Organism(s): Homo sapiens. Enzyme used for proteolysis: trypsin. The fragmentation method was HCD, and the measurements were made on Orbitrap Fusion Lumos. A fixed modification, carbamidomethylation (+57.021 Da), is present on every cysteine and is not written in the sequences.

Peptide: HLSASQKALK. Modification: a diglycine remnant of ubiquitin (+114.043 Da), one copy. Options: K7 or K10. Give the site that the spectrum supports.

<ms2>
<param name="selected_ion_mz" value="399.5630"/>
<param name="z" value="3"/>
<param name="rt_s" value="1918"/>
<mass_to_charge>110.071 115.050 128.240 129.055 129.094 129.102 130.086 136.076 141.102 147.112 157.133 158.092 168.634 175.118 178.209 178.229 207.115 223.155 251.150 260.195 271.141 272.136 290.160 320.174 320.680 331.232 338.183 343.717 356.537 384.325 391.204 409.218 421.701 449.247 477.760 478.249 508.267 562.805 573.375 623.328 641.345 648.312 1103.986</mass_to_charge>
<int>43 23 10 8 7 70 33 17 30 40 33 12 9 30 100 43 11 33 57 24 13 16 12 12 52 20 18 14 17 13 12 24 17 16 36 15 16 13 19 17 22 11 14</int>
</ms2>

The answer is K7, corresponding to HLSASQK[GG]ALK. Looking at y1 at 147.112, y2 at 260.195 and y3 at 331.232, the match is with K7, not with K10.

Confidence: confident
Peak identities: 110.071 (imm(H)) | 129.102 (y1-H2O) | 130.086 (y1-NH3) | 147.112 (y1) | 223.155 (a2) | 251.150 (b2) | 260.195 (y2) | 320.174 (b3-H2O) | 331.232 (y3) | 338.183 (b3) | 391.204 (b4-H2O) | 409.218 (b4) | 478.249 (b5-H2O) | 573.375 (y4)